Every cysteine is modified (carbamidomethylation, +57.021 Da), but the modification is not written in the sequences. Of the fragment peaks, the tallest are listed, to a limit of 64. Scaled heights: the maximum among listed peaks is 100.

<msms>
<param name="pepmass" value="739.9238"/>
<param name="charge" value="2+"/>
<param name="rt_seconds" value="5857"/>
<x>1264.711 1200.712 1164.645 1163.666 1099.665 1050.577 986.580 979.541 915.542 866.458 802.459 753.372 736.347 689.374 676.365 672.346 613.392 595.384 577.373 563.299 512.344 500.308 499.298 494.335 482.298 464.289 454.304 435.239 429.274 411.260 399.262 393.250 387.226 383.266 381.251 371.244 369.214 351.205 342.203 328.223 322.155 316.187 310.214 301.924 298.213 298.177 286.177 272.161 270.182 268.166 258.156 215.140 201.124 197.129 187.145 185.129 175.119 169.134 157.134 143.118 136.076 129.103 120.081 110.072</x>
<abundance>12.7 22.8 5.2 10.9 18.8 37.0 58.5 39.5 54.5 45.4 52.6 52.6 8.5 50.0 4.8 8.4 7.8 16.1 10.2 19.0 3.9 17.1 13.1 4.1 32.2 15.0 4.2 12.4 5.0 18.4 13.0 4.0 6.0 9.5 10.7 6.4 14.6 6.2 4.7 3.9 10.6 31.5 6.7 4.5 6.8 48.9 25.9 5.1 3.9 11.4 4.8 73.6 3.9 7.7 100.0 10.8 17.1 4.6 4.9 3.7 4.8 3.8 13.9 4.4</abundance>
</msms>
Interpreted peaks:
- y(1) +R, 175.119
- y(2) +M[Oxidation], 322.155
- y(3) +L, 435.239
- y(4) +Q, 563.299
- y(5) +W[Trp->Kynurenin], 753.372
- y(6) +I, 866.458
- y(7) +L, 979.541
- y(8) +A, 1050.577
- y(9) +L, 1163.666
- y(10) +T, 1264.711
- b(2) +TL, 215.140
- b(3) +T, 316.187
- b(4) +L, 429.274
- b(5) +A, 500.308
- b(6) +L, 613.392
- y(2)-CH4SO, 258.156
- y(3)-CH4SO, 371.244
- y(4)-CH4SO, 499.298
- y(5)-CH4SO, 689.374
- y(5)-NH3, 736.347
- y(6)-CH4SO, 802.459
- y(7)-CH4SO, 915.542
- y(8)-CH4SO, 986.580
- y(9)-CH4SO, 1099.665
- y(10)-CH4SO, 1200.712
- b(2)-H2O, 197.129
- b(3)-H2O, 298.177
- b(4)-H2O, 411.260
- b(5)-H2O, 482.298
- b(6)-H2O, 595.384
- a(2), 187.145
- LA-CO internal, 157.134
- LA internal, 185.129
- TLA-H2O internal, 268.166
- TLA internal, 286.177
- LAL internal, 298.213
- LTL-H2O internal, 310.214
- LTL internal, 328.223
- LTLA internal, 399.262
Best match: TLTLALIW[Trp->Kynurenin]QLM[Oxidation]R [very likely, 90%]
Elemental formula: C67H115N17O18S | Calculated mass: 1477.8327 Da | Precursor error: +0.3 ppm | Intensity explained: 86% | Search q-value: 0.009 | Protein: Plastin-2 (LCP1, P13796) | Observed mass: 1477.833 Da

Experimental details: The sample was obtained from Homo sapiens. Experimental condition: time: 3 h; method: label-free. The protease here was trypsin. Fragmentation type: HCD.